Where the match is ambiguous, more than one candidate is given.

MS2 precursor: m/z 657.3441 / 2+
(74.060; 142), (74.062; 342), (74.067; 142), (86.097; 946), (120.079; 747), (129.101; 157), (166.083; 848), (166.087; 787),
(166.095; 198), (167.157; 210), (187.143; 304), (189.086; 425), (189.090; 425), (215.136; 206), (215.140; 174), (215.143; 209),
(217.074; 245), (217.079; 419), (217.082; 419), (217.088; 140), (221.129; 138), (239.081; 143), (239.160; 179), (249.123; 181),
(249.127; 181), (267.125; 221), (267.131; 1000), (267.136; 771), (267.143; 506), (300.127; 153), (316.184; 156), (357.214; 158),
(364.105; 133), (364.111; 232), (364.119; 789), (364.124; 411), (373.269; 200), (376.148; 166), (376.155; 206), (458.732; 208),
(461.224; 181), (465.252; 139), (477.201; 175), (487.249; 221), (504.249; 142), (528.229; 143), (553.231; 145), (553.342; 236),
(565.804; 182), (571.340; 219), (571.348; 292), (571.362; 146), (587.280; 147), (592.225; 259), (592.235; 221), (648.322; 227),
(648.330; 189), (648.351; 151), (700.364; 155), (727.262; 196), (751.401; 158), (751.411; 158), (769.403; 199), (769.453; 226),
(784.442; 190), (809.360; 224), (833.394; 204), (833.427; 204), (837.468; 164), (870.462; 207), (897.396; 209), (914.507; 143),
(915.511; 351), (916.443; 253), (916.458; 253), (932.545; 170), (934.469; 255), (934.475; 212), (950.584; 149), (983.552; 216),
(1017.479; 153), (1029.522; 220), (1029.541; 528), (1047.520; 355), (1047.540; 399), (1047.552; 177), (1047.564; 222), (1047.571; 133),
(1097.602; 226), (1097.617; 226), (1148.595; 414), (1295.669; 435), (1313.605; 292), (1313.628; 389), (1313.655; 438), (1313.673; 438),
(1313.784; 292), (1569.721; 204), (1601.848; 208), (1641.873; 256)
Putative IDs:
1) SEM(+15.99)IDKLTLTF (almost certain, 99%)
Molecular formula: C58H96N12O20S | Share of listed intensity explained: 35% | Bond coverage: 8 of 10 | Source protein: ATP synthase F(1) complex subunit gamma, mitochondrial (ATP5F1C, P36542) | Neutral mass: 1312.674 Da | Residues whose order the peaks leave open: S1-E2, K6-L7
Explained peaks: y1 = 166.09; y2 = 267.14; y7 = 837.47; y9 = 1097.60; b2 = 217.08; b3 = 364.12; b4 = 477.20; b5 = 592.23; b7 = 833.39; b8 = 934.47; b9 = 1047.54; b10 = 1148.60; y2-18 = 249.12; y8-18 = 932.55; b5-64 = 528.23; b8-64 = 870.46; b8-18 = 916.44; b8-18(2+) = 458.73; b9-18 = 1029.52; a2 = 189.09; p-18(2+) = 648.33; p = 1313.67; int. IDK = 357.21; int. M(+15.99)ID = 376.16; int. M(+15.99)IDK = 504.25; T immonium = 74.06; L/I immonium = 86.10; F immonium = 120.08

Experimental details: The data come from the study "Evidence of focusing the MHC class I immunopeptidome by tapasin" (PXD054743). The sample comes from Homo sapiens. The study asks whether the peptide-editing chaperone tapasin focuses the MHC class I peptide repertoire toward high-affinity ligands. MHC class I peptides were eluted from 721.220 cells engineered to express tapasin and one of three closely related allomorphs: HLA-B*44:02 (tapasin dependent), HLA-B*44:05 (tapasin independent) or HLA-B*44:05 W147A (tapasin dependent). The peptides of each line were fractionated into pools and analysed by mass spectrometry. The sample: strain: LCL 721.220; material: B-lymphoblast cell line; genotype: HLA-B*44:05 with tapasin; extract: MHC class I immunoaffinity purified peptides, acid eluted; fraction: 4. Enzyme field: none; sample not digested. Spectrometer: TripleTOF 5600.